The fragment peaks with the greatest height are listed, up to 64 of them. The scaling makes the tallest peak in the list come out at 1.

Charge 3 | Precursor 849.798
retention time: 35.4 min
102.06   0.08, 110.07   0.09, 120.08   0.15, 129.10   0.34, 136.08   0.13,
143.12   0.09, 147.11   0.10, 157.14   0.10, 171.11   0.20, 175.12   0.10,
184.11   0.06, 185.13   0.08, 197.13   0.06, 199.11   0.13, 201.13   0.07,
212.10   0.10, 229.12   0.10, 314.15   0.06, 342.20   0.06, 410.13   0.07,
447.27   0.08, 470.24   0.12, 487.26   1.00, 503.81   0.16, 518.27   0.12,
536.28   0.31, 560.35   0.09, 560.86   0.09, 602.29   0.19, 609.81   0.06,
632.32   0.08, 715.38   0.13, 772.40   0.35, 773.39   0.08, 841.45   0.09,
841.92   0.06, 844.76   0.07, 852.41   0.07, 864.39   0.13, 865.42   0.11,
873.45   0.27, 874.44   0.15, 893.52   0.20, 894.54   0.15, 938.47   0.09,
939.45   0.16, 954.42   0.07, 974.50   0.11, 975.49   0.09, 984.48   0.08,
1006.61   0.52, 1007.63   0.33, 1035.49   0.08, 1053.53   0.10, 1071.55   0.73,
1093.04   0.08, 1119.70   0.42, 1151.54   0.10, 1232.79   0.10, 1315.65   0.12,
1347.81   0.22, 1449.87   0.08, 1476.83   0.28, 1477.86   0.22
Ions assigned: y4 487.26, y10 1071.55, b9 1006.61, b10 1119.70, y7 772.40, y10 2+ 536.28, b13 1476.83, y8 873.45, b12 1347.81, b8 893.52, internal GL 171.11, y5 602.29, b9 2+ 503.81, internal PT 199.11, y6 715.38, y4-NH3 470.24, y9 974.50, y10-H2O 1053.53, b11 1232.79, y1 175.12, internal LD 229.12, a2 157.14, internal GL-CO 143.12, b10 2+ 560.35, imm E 102.06, b8 2+ 447.27, b2 185.13, internal LD-CO 201.13, internal ILD 342.20
Possible identities:
1. AIVNRPELLILDEPTTGLDPQSR - firm
Modified residues: none; Molecular formula: C111H187N31O37; Cleavages seen: 14 of 22; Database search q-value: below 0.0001

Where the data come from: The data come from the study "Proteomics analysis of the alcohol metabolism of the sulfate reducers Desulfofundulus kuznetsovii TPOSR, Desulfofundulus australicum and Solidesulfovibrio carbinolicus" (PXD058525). Label-free proteomics of sulfate-reducing bacteria grown on different alcohols as electron donors, with lactate as a non-alcohol control, to identify the alcohol dehydrogenases and aldehyde oxidoreductases used. Desulfofundulus kuznetsovii TPOSR was grown on methanol, ethanol, propanediols, butanol, pentanol and heptanol, with and without cobalt and vitamin B12. Desulfofundulus australicum and Solidesulfovibrio carbinolicus were grown on methanol, ethanol and lactate, in biological triplicates. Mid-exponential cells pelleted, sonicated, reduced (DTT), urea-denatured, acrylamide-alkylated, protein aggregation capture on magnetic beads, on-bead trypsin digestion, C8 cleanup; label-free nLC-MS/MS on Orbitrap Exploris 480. Recorded for this sample: material: cells; genotype: wild type; treatment: electron donor: methanol; dose: 20 mM; medium: sulfate basal medium with cobalt and vitamin B12; time: mid-exponential phase. Proteins were digested with trypsin. Instrument = Orbitrap Exploris 480; fragmentation = HCD.